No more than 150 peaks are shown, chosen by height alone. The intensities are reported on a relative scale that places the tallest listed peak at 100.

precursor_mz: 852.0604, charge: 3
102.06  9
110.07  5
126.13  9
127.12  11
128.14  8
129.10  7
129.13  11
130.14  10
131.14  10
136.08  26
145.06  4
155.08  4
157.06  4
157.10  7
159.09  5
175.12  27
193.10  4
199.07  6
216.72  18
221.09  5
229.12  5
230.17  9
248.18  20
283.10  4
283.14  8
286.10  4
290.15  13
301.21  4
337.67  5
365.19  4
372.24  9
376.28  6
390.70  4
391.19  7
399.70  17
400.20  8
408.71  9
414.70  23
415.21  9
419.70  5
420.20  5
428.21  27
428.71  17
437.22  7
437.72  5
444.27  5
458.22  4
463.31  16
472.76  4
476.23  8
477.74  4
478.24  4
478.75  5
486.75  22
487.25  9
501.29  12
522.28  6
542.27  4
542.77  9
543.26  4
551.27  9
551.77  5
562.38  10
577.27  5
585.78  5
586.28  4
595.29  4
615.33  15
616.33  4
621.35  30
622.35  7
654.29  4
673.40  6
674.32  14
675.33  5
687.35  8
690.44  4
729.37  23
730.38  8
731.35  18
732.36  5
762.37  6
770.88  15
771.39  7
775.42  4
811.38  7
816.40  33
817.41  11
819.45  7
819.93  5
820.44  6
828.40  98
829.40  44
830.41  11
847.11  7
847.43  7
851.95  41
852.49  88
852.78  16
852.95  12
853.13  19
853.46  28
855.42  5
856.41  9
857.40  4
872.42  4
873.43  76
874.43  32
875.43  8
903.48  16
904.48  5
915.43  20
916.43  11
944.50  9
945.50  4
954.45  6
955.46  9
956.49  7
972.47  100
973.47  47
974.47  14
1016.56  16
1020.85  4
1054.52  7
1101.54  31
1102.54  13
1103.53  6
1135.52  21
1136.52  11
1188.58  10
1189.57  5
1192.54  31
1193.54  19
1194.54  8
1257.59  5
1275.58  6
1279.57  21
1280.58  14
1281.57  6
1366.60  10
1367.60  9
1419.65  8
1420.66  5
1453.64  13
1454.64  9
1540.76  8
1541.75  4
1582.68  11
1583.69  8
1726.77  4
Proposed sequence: [+229.1629]-AAENNSGVESSSGYGSPGPTWDR, secure, 99%
Modifications: a TMT 6/10/11-plex tag on the N-terminus; Molecular formula: C104[13C]4H161N30[15N]O41; Precursor error: +0.9 ppm; Matched intensity: 52%; Backbone bonds with an ion: 21 of 22; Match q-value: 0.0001; Protein match: ATP-dependent RNA helicase A (Dhx9, A0A8I6ABZ7); Neutral mass: 2553.159 Da; Order not shown by the fragments: Y14-G15
Peaks accounted for: 175.12 y1; 290.15 y2; 476.23 y3; 577.27 y4; 674.32 y5; 337.67 y5++; 731.35 y6; 828.40 y7; 414.70 y7++; 915.43 y8; 458.22 y8++; 1135.52 y10; 1192.54 y11; 1279.57 y12; 1366.60 y13; 1453.64 y14; 1582.68 y15; 301.21 b1; 372.24 b2; 501.29 b3; 615.33 b4; 729.37 b5; 816.40 b6; 873.43 b7; 1101.54 b9; 1188.58 b10; 1419.65 b13; 1726.77 b16; 811.38 y7-NH3; 954.45 y9-H2O; 855.42 b7-H2O; 856.41 b7-NH3; 955.46 b8-NH3; 1257.59 b11-H2O; 129.10 internal GV-CO; 145.06 internal SG; 155.08 internal PG; 157.10 internal GV; 193.10 internal GY-CO; 221.09 internal GY; 229.12 internal VE; 654.29 internal PGPTWD; 102.06 Imm-E; 136.08 Imm-Y; 159.09 Imm-W; 230.17 tag ion; 126.13 reporter ion; 127.12 reporter ion; 128.14 reporter ion; 129.13 reporter ion; 130.14 reporter ion; 131.14 reporter ion; 415.21 y7++ isotope; 616.33 b4 isotope; 675.33 y5 isotope; 730.38 b5 isotope; 817.41 b6 isotope; 829.40 y7 isotope; 830.41 y7 2nd isotope; 874.43 b7 isotope; 875.43 b7 2nd isotope; 916.43 y8 isotope; 1102.54 b9 isotope; 1136.52 y10 isotope; 1189.57 b10 isotope; 1193.54 y11 isotope; 1194.54 y11 2nd isotope; 1280.58 y12 isotope; 1281.57 y12 2nd isotope; 1367.60 y13 isotope; 1420.66 b13 isotope; 1454.64 y14 isotope

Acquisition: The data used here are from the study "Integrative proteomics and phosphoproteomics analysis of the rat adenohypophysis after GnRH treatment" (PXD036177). The biological material was derived from Rattus norvegicus. Sample conditions: material: adenohypophysis; multiplexed conditions: negative control and GnRH (gonadorelin) treated. Protease used: trypsin. Spectra were acquired by HCD fragmentation; the instrument was Q Exactive HF.